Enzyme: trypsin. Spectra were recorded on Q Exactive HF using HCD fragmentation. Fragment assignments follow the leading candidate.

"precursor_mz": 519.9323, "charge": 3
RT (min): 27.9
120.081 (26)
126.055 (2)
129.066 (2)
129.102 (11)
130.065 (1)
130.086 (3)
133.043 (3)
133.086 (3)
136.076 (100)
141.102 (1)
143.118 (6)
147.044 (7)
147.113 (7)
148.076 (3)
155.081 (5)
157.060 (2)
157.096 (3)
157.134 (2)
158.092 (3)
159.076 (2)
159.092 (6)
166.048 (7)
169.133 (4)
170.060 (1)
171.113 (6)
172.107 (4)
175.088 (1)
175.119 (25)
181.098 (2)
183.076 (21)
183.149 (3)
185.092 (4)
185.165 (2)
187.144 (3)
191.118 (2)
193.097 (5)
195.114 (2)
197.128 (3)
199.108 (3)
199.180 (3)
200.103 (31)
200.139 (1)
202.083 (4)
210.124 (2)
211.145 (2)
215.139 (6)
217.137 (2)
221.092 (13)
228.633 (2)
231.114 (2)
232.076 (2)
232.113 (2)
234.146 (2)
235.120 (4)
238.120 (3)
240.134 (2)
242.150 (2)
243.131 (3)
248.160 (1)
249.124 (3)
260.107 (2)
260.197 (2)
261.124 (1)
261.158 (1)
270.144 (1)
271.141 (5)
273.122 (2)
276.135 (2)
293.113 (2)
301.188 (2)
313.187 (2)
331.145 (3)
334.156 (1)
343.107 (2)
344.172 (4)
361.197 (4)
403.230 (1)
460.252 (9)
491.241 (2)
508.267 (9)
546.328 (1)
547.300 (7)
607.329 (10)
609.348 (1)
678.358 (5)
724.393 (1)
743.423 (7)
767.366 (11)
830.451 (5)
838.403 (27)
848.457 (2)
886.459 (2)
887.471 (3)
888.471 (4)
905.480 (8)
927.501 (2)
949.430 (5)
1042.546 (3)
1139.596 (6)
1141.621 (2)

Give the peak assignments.
imm. Y = 136.08, imm. F = 120.08, y1 = 175.12, b2 = 221.09, y4 = 460.25, y9 = 905.48, y11 = 1139.60, int(GL) = 171.11, int(GL-CO) = 143.12, a2 = 193.10, y8-H2O = 830.45, y6 = 678.36, int(PH) = 235.12, y1-NH3 = 158.09, y10 = 1042.55, y9-H2O = 887.47, int(TP) = 199.11, int(GT) = 159.08, int(TP-H2O) = 181.10, int(AFG) = 276.14, int(GLA) = 242.15, y8 = 848.46, int(PP) = 195.11, y2-NH3 = 273.12, y3 = 403.23

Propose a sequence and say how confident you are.
YGTPPHGGLAFGLDR
Confidence: very strong
Probably mixed in: AQAC[Carbamidomethyl]VFWR (2+), giving b2 = 200.10, b3 = 271.14, y2 = 361.20, y3 = 508.27, y5 = 767.37, y6 = 838.40